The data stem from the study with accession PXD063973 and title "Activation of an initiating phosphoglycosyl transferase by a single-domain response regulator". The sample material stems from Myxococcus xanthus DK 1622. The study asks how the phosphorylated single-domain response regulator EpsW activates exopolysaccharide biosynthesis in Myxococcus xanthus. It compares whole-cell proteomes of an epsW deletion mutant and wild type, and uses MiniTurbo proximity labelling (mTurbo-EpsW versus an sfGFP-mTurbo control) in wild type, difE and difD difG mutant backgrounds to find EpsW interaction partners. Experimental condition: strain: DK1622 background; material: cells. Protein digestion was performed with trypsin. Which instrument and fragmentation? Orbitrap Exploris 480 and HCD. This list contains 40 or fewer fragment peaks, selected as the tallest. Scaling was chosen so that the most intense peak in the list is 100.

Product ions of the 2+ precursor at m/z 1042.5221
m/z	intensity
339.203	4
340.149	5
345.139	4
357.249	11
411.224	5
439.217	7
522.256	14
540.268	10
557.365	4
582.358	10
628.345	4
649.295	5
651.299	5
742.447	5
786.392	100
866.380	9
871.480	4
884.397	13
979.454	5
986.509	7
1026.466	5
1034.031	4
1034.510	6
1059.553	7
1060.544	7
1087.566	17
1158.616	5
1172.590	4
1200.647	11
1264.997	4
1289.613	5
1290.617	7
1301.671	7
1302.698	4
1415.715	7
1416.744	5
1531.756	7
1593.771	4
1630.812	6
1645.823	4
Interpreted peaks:
y3 +LPK: 357.249
y5 +SL: 557.365
y7 +GQ: 742.447
y8 +E: 871.480
y9 +D: 986.509
y10 +T: 1087.566
y11 +L: 1200.647
y12 +T: 1301.671
y13 +N: 1415.715
y15 +TE: 1645.823
b3 +(pyro)-QLD: 340.149
b4 +V: 439.217
b5 +T: 540.268
b8 +ENT: 884.397
b5-H2O: 522.256
b6-H2O: 651.299
b8-H2O: 866.380
b9-H2O: 979.454
a4: 411.224
internal-TEN: 345.139
Shortlist: {"(pyro)-QLDVTENTLTDEGQSLLPK": "99%"}
Modifications: cyclisation to pyroglutamate on the N-terminus | Formula: C89H146N22O35 | Error: -1.2 ppm | Protein match: WGR domain protein (MXAN_2892, Q1D8C0) | Residues: 409-427 | Organism: Myxococcus xanthus | Measured neutral mass: 2083.030 Da | Stretches of unproven order: Q1-D3, G13-Q14, S15-L16, L17-K19